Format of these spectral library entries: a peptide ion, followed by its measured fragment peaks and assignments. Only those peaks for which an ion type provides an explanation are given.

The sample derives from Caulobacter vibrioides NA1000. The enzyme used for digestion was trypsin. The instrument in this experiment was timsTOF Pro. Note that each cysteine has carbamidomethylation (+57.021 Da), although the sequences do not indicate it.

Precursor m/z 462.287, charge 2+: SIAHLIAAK
```
723.448(100) <y7>;
515.355(55) <y5>;
522.303(55) <b5>;
322.185(48) <internal IAH>;
652.413(41) <y6>;
435.268(40) <internal IAHL>;
706.420(32) <b7>;
402.274(27) <y4>;
635.384(23) <b6>;
289.187(20) <y3>;
418.769(16) <y8(2+)>;
494.305(16) <a5>;
607.391(13) <a6>;
251.150(13) <internal HL>;
298.213(11) <internal LIA>;
209.103(9) <internal AH>;
391.215(9) <b4-H2O>;
617.384(7) <b6-H2O>;
218.147(7) <y2>;
777.457(6) <b8>;
326.708(5) <y6(2+)>;
344.707(5) <b7-H2O(2+)>
```
Chance of being right: 99%

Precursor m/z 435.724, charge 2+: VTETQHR
```
771.377(100) <y6>;
670.323(96) <y5>;
541.282(70) <y4>;
754.342(25) <y6-NH3>;
386.193(22) <y6(2+)>;
440.237(21) <y3>;
312.175(15) <y2>;
524.248(9) <y4-NH3>;
326.656(6) <y5-H2O(2+)>;
652.314(5) <y5-H2O>;
230.113(5) <internal TQ>;
295.156(4) <y2-NH3>;
422.227(4) <y3-H2O>;
523.280(4) <y4-H2O>
```
Chance of being right: 99%